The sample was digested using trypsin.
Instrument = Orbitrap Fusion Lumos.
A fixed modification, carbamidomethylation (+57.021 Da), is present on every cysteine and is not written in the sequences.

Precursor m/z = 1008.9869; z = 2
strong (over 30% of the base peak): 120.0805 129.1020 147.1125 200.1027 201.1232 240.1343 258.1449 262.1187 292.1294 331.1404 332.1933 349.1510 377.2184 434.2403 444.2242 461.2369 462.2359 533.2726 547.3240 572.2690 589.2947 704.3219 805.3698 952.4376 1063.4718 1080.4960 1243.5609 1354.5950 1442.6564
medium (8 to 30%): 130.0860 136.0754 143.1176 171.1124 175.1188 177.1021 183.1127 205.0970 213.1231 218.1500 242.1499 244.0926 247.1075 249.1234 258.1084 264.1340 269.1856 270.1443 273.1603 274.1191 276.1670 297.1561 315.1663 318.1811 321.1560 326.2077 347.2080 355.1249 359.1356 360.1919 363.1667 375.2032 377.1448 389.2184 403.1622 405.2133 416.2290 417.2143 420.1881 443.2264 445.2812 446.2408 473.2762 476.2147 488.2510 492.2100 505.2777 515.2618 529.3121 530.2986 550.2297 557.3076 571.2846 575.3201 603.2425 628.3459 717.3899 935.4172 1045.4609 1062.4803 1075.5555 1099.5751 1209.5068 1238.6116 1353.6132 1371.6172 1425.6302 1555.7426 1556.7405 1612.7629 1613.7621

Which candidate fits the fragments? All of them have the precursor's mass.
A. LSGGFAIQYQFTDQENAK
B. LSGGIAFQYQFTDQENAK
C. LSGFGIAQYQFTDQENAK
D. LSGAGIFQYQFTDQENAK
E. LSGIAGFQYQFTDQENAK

C
Ion types: b and y; matched: 18 for A, 15 for B, 20 for C, 14 for D and 14 for E.

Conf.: 99%
Peak labels: 120.0805 imm(F); 129.1020 y1-H2O+; 130.0860 y1-NH3+; 136.0754 imm(Y); 143.1176 int(GI-CO); 147.1125 y1+; 171.1124 int(GI); 177.1021 int(GF-CO); 183.1127 b2-H2O+; 200.1027 int(AQ); 201.1232 b2+; 205.0970 int(GF); 218.1500 y2+; 240.1343 b3-H2O+; 242.1499 int(GIA); 244.0926 int(DQ); 249.1234 int(FT); 258.1084 int(QE); 258.1449 b3+; 262.1187 int(GFG); 264.1340 int(QY-CO); 292.1294 int(QY); 315.1663 y3-NH3+; 318.1811 int(FGI); 332.1933 y3+; 349.1510 int(SGFG); 363.1667 int(AQY); 375.2032 int(GFGI); 377.2184 a4+; 389.2184 int(FGIA); 405.2133 b4+; 420.1881 int(QYQ); 434.2403 a5+; 443.2264 y4-H2O+; 444.2242 b5-H2O+; 461.2369 y4+; 462.2359 b5+; 492.2100 int(QFTD); 547.3240 a6+; 557.3076 b6-H2O+; 571.2846 y5-H2O+; 572.2690 y5-NH3+; 575.3201 b6+; 589.2947 y5+; 628.3459 b7-H2O+; 704.3219 y6+; 805.3698 y7+; 935.4172 y8-NH3+; 952.4376 y8+; 1062.4803 y9-H2O+; 1063.4718 y9-NH3+; 1080.4960 y9+; 1243.5609 y10+; 1353.6132 y11-H2O+; 1354.5950 y11-NH3+; 1371.6172 y11+; 1425.6302 y12-NH3+; 1442.6564 y12+; 1555.7426 y13+; 1556.7405 b14+; 1612.7629 y14+; 1613.7621 y14+ iso1